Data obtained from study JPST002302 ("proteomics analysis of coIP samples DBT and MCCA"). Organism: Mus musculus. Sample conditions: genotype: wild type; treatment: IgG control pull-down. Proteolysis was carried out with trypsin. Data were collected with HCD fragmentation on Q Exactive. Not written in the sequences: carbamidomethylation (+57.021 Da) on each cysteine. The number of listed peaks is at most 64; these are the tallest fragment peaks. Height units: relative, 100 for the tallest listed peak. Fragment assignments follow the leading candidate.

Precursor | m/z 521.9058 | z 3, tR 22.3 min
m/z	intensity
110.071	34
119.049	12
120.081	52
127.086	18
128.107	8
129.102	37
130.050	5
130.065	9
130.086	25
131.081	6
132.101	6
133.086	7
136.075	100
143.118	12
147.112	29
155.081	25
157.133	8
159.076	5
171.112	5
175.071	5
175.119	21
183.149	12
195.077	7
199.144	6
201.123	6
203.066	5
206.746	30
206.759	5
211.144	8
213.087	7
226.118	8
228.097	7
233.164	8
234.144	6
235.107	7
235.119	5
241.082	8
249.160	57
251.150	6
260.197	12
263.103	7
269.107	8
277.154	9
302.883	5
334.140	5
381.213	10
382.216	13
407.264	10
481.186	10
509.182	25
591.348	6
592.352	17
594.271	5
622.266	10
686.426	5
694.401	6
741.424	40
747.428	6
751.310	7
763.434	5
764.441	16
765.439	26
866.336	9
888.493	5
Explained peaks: 147.112 = y1, 260.197 = y2, 407.264 = y3, 129.102 = y1-H2O, 130.086 = y1-NH3, 241.082 = b2-H2O, 509.182 = b4-H2O, 622.266 = b5-H2O, 751.310 = b6-H2O, 866.336 = b7-H2O, 334.140 = int. AN(+0.98)F, 110.071 = immonium H, 120.081 = immonium F
Peptide: EEMHLEDSAN(+0.98)FIK (55%) or EEMHLEDSANFIK selected as M+1 (15%) or anything else (30%)
Either deamidation, or the instrument picked a heavier isotope.
Observed mass: 1562.696 Da